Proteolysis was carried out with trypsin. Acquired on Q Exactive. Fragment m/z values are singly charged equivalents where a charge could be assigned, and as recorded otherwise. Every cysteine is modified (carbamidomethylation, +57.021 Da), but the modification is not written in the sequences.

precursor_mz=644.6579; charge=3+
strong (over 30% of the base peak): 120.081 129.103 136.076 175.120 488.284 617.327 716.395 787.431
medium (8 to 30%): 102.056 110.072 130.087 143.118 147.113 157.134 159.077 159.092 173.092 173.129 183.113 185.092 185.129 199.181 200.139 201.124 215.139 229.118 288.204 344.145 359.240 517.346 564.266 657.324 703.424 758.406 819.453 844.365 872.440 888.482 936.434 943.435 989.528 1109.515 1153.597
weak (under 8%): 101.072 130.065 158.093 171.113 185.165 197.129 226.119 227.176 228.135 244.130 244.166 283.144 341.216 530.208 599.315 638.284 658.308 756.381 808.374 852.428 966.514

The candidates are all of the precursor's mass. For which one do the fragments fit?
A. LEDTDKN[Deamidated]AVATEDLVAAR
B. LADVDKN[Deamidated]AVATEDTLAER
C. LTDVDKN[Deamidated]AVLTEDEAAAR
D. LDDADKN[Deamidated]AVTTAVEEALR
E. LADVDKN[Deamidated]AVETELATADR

LDDADKN[Deamidated]AVTTAVEEALR (D). The matched b and y ions number 2 for A, 3 for B, 3 for C, 16 for D and 2 for E.

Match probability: 0.95
What each peak is:
immonium E	102.056
internal-AV-CO	143.118
internal-AL-CO	157.134
y1-NH3	158.093
internal-AV	171.113
internal-TA	173.092
y1	175.120
internal-AL	185.129
a2	201.124
b2	229.118
internal-DK	244.130
y2	288.204
b3	344.145
y3	359.240
y4	488.284
b5	530.208
b11-H2O++	564.266
y5-H2O	599.315
y5	617.327
b6	658.308
y6	716.395
y7	787.431
b8	844.365
y16++	852.428
y8	888.482
b9	943.435
y9	989.528